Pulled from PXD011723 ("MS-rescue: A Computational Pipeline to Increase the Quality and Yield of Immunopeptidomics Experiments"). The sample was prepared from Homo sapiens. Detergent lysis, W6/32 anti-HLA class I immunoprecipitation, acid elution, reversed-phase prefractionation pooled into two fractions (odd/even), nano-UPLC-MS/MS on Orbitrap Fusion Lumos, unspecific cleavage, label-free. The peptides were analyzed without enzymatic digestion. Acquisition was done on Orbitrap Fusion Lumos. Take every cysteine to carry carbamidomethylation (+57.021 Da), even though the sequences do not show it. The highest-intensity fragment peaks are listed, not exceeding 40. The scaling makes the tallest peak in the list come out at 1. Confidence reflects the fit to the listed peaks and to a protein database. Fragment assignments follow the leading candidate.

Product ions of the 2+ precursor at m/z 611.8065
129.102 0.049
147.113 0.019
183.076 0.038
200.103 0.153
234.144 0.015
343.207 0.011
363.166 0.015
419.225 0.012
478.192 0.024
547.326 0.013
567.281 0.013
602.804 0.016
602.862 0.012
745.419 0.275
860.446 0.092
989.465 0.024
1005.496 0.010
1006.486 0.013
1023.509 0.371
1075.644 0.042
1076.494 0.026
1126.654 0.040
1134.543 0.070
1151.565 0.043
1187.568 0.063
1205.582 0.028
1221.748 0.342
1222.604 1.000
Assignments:
y1 +K 147.113
y2 +S 234.144
y4 +NA 419.225
y7 +PTK 745.419
y8 +D 860.446
y9 +Y 1023.509
y10 +Q 1151.565
b2 +AQ 200.103
b3 +Y 363.166
b4 +D 478.192
b9 989.465
b10 +S 1076.494
y1-H2O 129.102
y9-H2O 1005.496
y9-NH3 1006.486
y10-NH3 1134.543
y10-H2O++ 567.281
b2-NH3 183.076
precursor-H2O++ 602.804
precursor 1222.604
First choice: AQYDPTKNASK (confident)
Modifications: none
Elemental formula: C52H83N15O19
Calculated monoisotopic mass: 1221.5990 Da
Intensity explained: 81%
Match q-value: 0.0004
From protein: Tyrosine-protein kinase ITK/TSK (ITK, Q08881)
Protein positions: 144-154
Precursor neutral mass: 1221.598 Da
Order not shown by the fragments: P5-K7, N8-A9